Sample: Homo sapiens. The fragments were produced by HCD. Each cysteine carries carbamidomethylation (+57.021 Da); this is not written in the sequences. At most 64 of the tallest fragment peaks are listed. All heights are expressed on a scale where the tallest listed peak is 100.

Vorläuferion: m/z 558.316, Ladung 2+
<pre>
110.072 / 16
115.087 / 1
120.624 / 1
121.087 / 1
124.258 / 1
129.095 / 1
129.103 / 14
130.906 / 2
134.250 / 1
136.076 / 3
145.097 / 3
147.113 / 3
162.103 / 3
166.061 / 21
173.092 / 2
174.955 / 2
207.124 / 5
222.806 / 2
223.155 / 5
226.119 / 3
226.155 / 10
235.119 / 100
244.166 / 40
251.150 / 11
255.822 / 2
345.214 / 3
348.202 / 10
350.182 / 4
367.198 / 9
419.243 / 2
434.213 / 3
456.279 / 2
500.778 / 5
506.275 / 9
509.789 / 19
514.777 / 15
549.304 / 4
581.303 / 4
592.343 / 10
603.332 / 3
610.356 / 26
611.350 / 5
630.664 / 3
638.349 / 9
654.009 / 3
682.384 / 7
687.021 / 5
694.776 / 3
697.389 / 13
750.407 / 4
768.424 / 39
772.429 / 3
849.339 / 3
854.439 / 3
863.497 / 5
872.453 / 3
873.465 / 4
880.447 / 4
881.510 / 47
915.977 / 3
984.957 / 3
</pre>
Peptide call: PHLASPPATPK
Confidence in the match: confident, 99%
Other possibilities: none found
Monoisotopic mass: 1114.6135 Da | Share of listed intensity explained: 76% | Protein match: Transcription factor Gibbin (AHDC1, Q5TGY3) | Order not fixed by the main ion series: P7-A8
Fragment matches: 110.072 (immonium H); 129.103 (y1-H2O); 145.097 (int(AT-CO)); 147.113 (y1); 173.092 (int(AT)); 207.124 (a2); 223.155 (int(HL-CO)); 226.155 (y2-H2O); 235.119 (b2); 244.166 (y2); 251.150 (int(HL)); 345.214 (y3); 348.202 (b3); 367.198 (int(PPAT)); 419.243 (b4); 500.778 (y10-H2O++); 506.275 (b5); 509.789 (y10++); 549.304 (prec-H2O++); 592.343 (y6-H2O); 603.332 (b6); 610.356 (y6); 697.389 (y7); 750.407 (y8-H2O); 768.424 (y8); 863.497 (y9-H2O); 872.453 (b9); 881.510 (y9)